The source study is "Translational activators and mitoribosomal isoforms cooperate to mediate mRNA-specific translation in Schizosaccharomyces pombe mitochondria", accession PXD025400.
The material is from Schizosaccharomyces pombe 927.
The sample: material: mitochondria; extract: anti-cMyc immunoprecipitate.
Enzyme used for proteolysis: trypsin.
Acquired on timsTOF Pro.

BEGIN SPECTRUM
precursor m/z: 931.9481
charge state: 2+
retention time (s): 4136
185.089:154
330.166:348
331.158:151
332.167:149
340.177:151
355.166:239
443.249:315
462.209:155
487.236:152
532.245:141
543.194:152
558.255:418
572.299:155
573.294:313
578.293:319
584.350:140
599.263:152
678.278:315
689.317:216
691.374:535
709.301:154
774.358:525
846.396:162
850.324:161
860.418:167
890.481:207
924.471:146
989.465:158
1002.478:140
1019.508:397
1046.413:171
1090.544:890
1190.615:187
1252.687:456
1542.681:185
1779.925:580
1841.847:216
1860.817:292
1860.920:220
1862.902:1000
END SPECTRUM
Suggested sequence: EEAAC(cam)LVAEAQLSNTTR, probability 90%
Elemental formula: C75H127N23O30S; Mass error: -1.3 ppm; Explained intensity: 33%; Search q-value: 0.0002; Protein: Probable sphingolipid long chain base-responsive protein pil1 (pil1, O74960); Position in protein: 176-192; Species: Schizosaccharomyces pombe; Residues whose order the peaks leave open: E1-V7, A10-Q11, S13-R17
Fragment assignments:
543.194	b5-H2O
578.293	y5
691.374	y6
890.481	y8
1002.478	y9-NH3
1019.508	y9
1090.544	y10
1862.902	parent